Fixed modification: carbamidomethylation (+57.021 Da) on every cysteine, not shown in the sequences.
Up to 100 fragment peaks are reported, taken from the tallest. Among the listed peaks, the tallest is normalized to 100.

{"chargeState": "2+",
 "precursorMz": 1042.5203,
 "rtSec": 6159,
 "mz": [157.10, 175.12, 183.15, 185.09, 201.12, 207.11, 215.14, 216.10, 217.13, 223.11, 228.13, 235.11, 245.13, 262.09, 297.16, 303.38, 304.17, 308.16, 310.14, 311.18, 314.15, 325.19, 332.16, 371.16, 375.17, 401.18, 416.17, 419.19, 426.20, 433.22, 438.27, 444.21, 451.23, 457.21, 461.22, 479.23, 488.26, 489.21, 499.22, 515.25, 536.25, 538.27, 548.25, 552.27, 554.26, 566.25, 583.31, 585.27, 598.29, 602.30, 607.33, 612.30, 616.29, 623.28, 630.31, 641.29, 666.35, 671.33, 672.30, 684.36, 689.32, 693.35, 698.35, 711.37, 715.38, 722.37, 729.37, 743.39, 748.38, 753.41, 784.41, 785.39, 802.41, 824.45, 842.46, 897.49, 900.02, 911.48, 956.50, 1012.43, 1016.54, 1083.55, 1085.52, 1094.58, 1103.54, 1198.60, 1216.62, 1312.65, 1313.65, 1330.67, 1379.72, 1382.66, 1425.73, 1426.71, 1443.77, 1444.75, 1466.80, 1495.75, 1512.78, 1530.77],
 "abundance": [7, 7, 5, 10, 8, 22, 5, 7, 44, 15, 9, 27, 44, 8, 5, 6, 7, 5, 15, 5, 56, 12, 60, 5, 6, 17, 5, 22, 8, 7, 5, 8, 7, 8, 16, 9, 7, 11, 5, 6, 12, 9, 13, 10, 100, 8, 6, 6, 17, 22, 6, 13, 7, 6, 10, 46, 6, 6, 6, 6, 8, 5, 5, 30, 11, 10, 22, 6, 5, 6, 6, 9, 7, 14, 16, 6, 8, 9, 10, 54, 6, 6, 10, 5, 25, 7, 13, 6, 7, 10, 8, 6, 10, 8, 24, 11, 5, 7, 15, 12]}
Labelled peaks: y2 +FG 223.11; y3 +S 310.14; y4 +F 457.21; y5 +P 554.26; y6 +S 641.29; b2 +VG 157.10; b3 +A 228.13; b5 +SE 444.21; b6 +A 515.25; b7 +T 616.29; b8 +L 729.37; b9 +L 842.46; b10 +N 956.50; b11 +M[Oxidation] 1103.54; b12 +L 1216.62; b13 +N 1330.67; b15 +IS 1530.77; y5-H2O 536.25; y6-H2O 623.28; b4-H2O 297.16; b5-H2O 426.20; b7-H2O 598.29; b8-H2O 711.37; b9-H2O 824.45; b11-H2O 1085.52; b12-H2O 1198.60; b13-H2O 1312.65; b13-NH3 1313.65; b14-H2O 1425.73; b14-NH3 1426.71; b15-H2O 1512.78; int. GAS 216.10; int. SPF-H2O 314.15; int. SPF 332.16; int. LNM[Oxidation] 375.17; int. SPFS 419.19; int. PFSF 479.23; int. LLNM[Oxidation] 488.26; int. NM[Oxidation]LN 489.21
Candidates, best first:
* VGASEATLLNM[Oxidation]LNISPFSFG	99%
Molecular formula: C93H146N22O30S; Calculated monoisotopic mass: 2083.0296 Da; Bond coverage: 16 of 19; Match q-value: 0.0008; Specificity: one end was not made by the enzyme; Order taken from the database: V1-G2, S4-E5, F19-G20

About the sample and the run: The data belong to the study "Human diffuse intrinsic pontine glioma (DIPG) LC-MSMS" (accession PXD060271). Taxon: Homo sapiens. Conditions of this sample: material: cells; extract: anti-Flag immunoprecipitation. Peptides were generated by digestion with trypsin. For these measurements the instrument was Q Exactive HF and fragmentation was done by HCD.